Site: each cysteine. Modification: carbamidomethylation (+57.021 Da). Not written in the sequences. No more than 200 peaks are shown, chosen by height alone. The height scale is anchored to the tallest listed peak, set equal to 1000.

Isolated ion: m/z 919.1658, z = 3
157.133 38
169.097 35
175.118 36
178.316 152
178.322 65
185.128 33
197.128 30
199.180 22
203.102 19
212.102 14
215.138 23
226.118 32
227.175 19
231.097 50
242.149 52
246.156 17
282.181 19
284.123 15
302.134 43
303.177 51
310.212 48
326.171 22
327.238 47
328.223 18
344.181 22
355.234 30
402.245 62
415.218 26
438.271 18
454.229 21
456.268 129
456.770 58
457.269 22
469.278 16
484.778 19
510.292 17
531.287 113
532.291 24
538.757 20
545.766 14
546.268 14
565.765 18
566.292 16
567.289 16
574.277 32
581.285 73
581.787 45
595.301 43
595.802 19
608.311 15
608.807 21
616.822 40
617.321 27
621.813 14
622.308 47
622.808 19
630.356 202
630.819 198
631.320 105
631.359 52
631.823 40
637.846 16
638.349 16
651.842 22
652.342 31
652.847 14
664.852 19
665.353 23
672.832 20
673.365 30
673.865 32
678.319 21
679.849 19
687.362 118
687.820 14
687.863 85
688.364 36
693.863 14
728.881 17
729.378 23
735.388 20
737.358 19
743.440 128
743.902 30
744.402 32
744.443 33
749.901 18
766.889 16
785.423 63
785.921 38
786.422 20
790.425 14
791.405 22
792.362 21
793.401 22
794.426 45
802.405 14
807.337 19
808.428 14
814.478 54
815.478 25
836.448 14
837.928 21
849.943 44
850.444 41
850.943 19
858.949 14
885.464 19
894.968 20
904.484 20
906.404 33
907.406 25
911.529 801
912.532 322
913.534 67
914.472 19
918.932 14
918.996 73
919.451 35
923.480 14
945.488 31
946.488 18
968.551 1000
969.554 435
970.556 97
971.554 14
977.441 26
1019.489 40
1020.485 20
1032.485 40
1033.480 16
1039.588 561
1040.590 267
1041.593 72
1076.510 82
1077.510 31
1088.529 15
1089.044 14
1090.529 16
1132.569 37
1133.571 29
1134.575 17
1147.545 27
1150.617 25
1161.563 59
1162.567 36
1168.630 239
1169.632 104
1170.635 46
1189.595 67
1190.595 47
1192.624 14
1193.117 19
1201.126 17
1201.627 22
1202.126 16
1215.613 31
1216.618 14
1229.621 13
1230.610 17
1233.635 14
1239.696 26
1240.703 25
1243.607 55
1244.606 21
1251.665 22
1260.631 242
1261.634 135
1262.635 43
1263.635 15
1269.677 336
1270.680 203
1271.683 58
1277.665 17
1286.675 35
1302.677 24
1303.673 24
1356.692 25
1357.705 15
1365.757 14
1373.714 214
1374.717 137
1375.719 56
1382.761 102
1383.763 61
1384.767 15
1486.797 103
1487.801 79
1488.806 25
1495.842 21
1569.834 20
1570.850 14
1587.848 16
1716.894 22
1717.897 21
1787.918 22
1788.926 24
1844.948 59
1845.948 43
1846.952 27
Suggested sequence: ALGINNGPAHSEVILTEAGPALVEVGAR (99%)
Bonds covered: 22 of 27
Measured neutral mass: 2754.476 Da
Residues whose order the peaks leave open: A1-L2, N6-A9, S11-E12
Marked peaks: y10 = 968.551, y9 = 911.529, y11 = 1039.588, y10 isotope = 969.554, y13 = 1269.677, y9 isotope = 912.532, y11 isotope = 1040.590, b13 = 1260.631, y12 = 1168.630, b14 = 1373.714, y13 isotope = 1270.680, y6 = 630.356, b13^2 = 630.819, b14 isotope = 1374.717, b13 isotope = 1261.634, y9^2 = 456.268, y7 = 743.440, b14^2 = 687.362, y5 = 531.287, b13^2 isotope = 631.320, y12 isotope = 1169.632, b15 = 1486.797, y14 = 1382.761, y10 2nd isotope = 970.556, b14^2 isotope = 687.863, b15 isotope = 1487.801, b12^2 = 581.285, y11 2nd isotope = 1041.593, y9 2nd isotope = 913.534, b16-18^2 = 785.423, y4 = 402.245, y14 isotope = 1383.763, b12 = 1161.563, b19 = 1844.948, y9^2 isotope = 456.770, y13 2nd isotope = 1271.683, b14 2nd isotope = 1375.719, b13-17 = 1243.607, y8 = 814.478, y6 isotope = 631.359, b3 = 242.149, y3 = 303.177, internal TE = 231.097, internal ILT-18 = 310.212, a4 = 327.238, b13-17^2 = 622.308, y12 2nd isotope = 1170.635, b12^2 isotope = 581.787, b16^2 = 794.426, b17-18^2 = 849.943, b13 2nd isotope = 1262.635, b19 isotope = 1845.948, internal TEA = 302.134, b17-18^2 isotope = 850.444, b13^2 2nd isotope = 631.823, b16-18^2 isotope = 785.921, a2 = 157.133, b12 isotope = 1162.567, y1 = 175.118, b14^2 2nd isotope = 688.364, internal PA = 169.097, y7 isotope = 744.443, b2 = 185.128, b15^2 isotope = 744.402, internal GPA = 226.118, b10 = 945.488, internal LT-18 = 197.128, b15^2 = 743.902, b4 = 355.234, a12 = 1133.571, b19 2nd isotope = 1846.952, internal LTEA = 415.218, b15 2nd isotope = 1488.806, b14-17 = 1356.692, y8 isotope = 815.478, y12-18 = 1150.617, b18 isotope = 1788.926, y5 isotope = 532.291, internal LT = 215.138, y9^2 2nd isotope = 457.269, b9-17 = 791.405, b18 = 1787.918, internal LTE = 344.181, internal LTE-18 = 326.171, y24^2 isotope = 1201.627, internal IL-28 = 199.180, y13-18 = 1251.665, b17 = 1716.894, b17 isotope = 1717.897, y15 = 1495.842, b13-17 isotope = 1244.606, b15-17^2 = 735.388, b16-18 = 1569.834, b16-18^2 2nd isotope = 786.422, b17-18^2 2nd isotope = 850.943, b13-17^2 isotope = 622.808, internal IL = 227.175, b18-18^2 = 885.464, internal PAL = 282.181, y10^2 = 484.778, internal TE-28 = 203.102, b10 isotope = 946.488, internal ILT = 328.223, y24^2 = 1201.126, internal PALVE = 510.292, a12 isotope = 1134.575, y26-17^2 = 1277.665, y2 = 246.156, b5 = 469.278, y24^2 2nd isotope = 1202.126, b16 = 1587.848, b6-17 = 566.292, internal TEA-18 = 284.123, y14 2nd isotope = 1384.767, b14-17 isotope = 1357.705, b13 3rd isotope = 1263.635, b9-18 = 790.425, y10 3rd isotope = 971.554, b9 = 808.428, b16-18 isotope = 1570.850, b13-18^2 = 621.813, b17^2 = 858.949

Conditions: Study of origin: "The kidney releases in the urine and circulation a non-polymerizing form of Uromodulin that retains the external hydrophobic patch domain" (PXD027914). Recorded for this sample: organism: Homo sapiens; method: Orbitrap Fusion Lumos, trypsin digest, EThcD. Protease for the digest: trypsin. Fragmentation = HCD.